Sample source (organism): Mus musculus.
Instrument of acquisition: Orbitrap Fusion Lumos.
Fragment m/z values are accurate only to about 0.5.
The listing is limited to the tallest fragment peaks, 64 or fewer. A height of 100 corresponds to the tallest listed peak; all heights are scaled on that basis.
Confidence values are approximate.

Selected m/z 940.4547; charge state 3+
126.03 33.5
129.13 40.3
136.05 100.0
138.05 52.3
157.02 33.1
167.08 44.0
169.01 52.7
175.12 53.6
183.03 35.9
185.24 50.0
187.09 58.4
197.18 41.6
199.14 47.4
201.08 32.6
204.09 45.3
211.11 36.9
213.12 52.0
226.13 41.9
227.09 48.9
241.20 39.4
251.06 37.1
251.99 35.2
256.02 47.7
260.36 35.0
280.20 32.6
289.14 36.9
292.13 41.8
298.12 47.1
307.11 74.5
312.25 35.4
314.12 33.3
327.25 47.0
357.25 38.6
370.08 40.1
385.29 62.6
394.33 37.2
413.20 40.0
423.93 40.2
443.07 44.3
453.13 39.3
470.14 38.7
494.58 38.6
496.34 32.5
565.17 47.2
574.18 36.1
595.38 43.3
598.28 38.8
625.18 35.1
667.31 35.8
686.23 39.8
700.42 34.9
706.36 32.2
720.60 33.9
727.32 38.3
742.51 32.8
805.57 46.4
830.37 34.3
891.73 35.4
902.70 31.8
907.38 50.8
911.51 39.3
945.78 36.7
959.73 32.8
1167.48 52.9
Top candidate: unknown
Measured neutral mass: 2818.342 Da